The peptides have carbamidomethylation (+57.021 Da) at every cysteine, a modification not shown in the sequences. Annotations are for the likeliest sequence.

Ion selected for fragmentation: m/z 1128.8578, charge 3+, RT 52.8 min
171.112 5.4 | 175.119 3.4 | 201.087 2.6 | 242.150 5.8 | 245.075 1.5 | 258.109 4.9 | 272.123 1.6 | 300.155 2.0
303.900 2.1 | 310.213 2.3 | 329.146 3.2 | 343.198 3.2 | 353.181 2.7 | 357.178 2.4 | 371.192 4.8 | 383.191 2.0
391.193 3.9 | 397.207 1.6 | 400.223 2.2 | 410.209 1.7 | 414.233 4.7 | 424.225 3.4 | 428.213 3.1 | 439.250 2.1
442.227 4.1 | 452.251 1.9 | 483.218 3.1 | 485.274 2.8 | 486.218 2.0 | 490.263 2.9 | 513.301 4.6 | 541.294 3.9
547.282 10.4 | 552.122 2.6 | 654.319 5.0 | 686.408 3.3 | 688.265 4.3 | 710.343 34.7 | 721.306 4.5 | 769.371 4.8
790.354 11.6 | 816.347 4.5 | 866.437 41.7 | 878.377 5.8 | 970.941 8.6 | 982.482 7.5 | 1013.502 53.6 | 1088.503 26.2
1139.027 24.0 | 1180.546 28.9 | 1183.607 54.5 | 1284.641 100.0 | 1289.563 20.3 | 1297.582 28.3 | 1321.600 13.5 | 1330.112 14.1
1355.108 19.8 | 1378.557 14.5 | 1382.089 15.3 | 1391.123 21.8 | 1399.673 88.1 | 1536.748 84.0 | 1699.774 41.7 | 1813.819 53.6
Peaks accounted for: 171.11 is b2, 175.12 is y1, 201.09 is internal AE, 242.15 is b3, 258.11 is internal AEG, 272.12 is internal AAE, 300.16 is internal EGL, 329.15 is internal AAEG, 343.20 is a4, 353.18 is b4-H2O, 357.18 is internal GLAD, 371.19 is b4, 391.19 is y3, 410.21 is b5-H2O, 428.21 is b5, 490.26 is y4, 513.30 is a6, 541.29 is b6, 547.28 is y5, 710.34 is y6, 866.44 is y8, 1013.50 is y9, 1088.50 is y19++, 1139.03 is y20++, 1183.61 is y11, 1284.64 is y12, 1399.67 is y13, 1536.75 is y14, 1813.82 is y16
Proposed peptides:
1) VAAEGLADSFM[Oxidation]TFNTNYHDTGLFGVYGVTDR (high)
Modifications: oxidation on M11; Chemical formula: C150H218N38O50S; Mass error: +3.3 ppm; Matched intensity: 67%; Order not fixed by the main ion series: V1-A2, A7-M11, F13-T15, N16-Y17, G21-L22, G24-V25, T29-D30

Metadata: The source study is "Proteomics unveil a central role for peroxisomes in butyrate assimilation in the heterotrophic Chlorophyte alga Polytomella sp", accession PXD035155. The sample comes from Polytomella sp. SAG 198.80. Experimental condition: strain: SAG 198.80; material: cells; medium: HBP medium with butyrate (1 gC/L); time: exponential growth phase. Digest: trypsin. Instrument = Q Exactive HF.